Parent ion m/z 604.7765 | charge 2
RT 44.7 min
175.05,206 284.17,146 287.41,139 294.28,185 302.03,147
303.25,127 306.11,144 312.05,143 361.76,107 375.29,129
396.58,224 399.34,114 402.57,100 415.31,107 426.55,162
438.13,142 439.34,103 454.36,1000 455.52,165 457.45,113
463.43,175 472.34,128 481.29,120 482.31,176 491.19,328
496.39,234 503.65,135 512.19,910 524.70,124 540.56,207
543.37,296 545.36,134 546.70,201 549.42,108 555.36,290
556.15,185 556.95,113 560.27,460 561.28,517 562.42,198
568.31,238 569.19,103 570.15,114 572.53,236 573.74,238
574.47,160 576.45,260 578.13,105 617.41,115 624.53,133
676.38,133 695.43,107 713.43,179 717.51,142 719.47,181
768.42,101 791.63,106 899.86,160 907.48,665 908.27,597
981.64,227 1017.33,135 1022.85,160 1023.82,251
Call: VSDPSVQSDM[Oxidation]K (confidence 99%)
Molecular formula: C48H81N13O21S
Theoretical neutral mass: 1207.5391 Da
Backbone bonds with an ion: 7 of 10
Stretches of unproven order: S5-V6, S8-D9, M10-K11
Peak labels: 454.36 [y8++] | 512.19 [y9++] | 907.48 [y8] | 555.36 [y10++] | 496.39 [y4] | 294.28 [y2] | 713.43 [b7] | 302.03 [b3] | 284.17 [b3-H2O] | 624.53 [y5] | 399.34 [b4] | 695.43 [b7-H2O]

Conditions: Species listed for the study: Triticum aestivum and [Pennisetum] glaucum subsp. monodii. Sample conditions: extract: total protein, SDS-PAGE pre-fractionated, in-gel tryptic digest. Digestion protease: trypsin. Instrument: LTQ Orbitrap Elite (fragmentation by CID). Fragment m/z values are accurate only to about 0.5.